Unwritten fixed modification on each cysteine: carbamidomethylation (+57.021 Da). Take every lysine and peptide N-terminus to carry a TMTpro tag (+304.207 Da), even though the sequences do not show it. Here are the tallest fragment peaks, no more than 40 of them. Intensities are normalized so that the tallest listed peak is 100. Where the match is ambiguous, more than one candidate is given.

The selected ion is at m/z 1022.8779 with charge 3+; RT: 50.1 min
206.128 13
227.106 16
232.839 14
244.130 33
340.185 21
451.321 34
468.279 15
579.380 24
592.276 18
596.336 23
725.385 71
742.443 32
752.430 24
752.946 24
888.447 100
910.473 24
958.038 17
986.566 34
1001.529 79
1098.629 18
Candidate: YQEYIPVQSGASPELNPFYQK (prob. 0.90)
Precursor error: +4.0 ppm | Matched intensity: 68% | Neutral mass: 3065.612 Da | Stretches of unproven order: P6-N16, P17-F18
Peak assignments: 888.447 is b4 | 1001.529 is b5 | 725.385 is b3 | 451.321 is y1 | 986.566 is y5 | 742.443 is y3 | 579.380 is y2 | 596.336 is b2 | 340.185 is int PEL | 468.279 is b1

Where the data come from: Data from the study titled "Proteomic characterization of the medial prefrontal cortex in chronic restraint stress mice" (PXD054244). Material from Mus musculus was analysed. The proteins had been digested by trypsin. The data come from Orbitrap Fusion Lumos.